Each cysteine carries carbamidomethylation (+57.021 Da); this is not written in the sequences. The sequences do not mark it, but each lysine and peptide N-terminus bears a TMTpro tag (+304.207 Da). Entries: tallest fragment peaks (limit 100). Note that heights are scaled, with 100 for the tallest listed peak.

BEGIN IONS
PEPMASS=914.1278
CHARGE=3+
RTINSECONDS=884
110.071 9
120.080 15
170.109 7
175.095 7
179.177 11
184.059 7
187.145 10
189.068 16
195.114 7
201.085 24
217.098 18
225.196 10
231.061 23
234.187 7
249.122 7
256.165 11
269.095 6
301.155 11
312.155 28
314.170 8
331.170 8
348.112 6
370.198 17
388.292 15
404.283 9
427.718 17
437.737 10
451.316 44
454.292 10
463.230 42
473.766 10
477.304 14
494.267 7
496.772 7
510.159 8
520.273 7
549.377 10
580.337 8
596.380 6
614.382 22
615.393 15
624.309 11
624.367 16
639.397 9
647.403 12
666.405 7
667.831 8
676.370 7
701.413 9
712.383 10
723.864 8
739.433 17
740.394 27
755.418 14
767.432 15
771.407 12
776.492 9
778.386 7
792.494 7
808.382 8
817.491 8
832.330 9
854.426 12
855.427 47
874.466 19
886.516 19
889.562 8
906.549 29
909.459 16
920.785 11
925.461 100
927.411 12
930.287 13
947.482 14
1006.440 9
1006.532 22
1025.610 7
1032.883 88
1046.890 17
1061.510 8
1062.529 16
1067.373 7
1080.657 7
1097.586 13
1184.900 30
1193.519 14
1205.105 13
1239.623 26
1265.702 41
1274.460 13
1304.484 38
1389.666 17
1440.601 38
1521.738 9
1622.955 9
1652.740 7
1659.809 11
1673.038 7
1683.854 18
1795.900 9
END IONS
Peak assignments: 451.316 (y1 +K), 614.382 (y2 +Y), 701.413 (y3 +S), 1389.666 (y9), 477.304 (b2 +TA), 624.367 (b3 +F), 854.426 (b5 +DD), 925.461 (b6 +A), 1795.900 (b14), 596.380 (a3), 120.080 (imm. F)
ID: TAFDDAIAELDTLN[Deamidated]EDSYK (0.85)
Mods: deamidation on N14 | Calculated mass: 2739.3624 Da | Precursor error: -0.3 ppm | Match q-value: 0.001 | Neutral mass: 2739.362 Da | Order taken from the database: T1-A2, I7-L10, D11-N14, E15-D16

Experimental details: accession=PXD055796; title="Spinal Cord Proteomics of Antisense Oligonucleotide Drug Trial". The origin of the sample is Homo sapiens. Conditions of this sample: run type: fraction series; material: spinal cord tissue; extract: high-pH reversed-phase peptide fraction; fraction: 49. Peptides were generated by digestion with trypsin. Instrument = Orbitrap Astral; fragmentation = HCD.